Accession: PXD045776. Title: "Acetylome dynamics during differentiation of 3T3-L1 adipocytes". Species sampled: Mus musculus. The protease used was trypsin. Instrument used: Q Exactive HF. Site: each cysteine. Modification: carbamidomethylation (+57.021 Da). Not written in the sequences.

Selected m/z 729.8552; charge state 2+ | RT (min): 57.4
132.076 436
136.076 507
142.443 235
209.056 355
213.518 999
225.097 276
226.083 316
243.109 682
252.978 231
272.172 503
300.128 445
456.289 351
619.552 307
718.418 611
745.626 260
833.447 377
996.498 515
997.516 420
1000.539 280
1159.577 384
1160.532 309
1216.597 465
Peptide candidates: {"NQGYYDYVK[+56.0262]PR": "very likely"}
Modified residues: propionylation on K9
Formula: C67H95N17O20
Mass error: +1.3 ppm
Matched intensity: 59%
From protein: 2-oxoglutarate dehydrogenase complex component E1 (Ogdh, Q60597)
Location: 962-972
Neutral mass: 1457.696 Da
Ion assignments:
  272.172 y2
  456.289 y3
  718.418 y5
  833.447 y6
  996.498 y7
  1159.577 y8
  1216.597 y9
  243.109 b2
  300.128 b3
  225.097 b2-H2O
  226.083 b2-NH3
  136.076 imm Y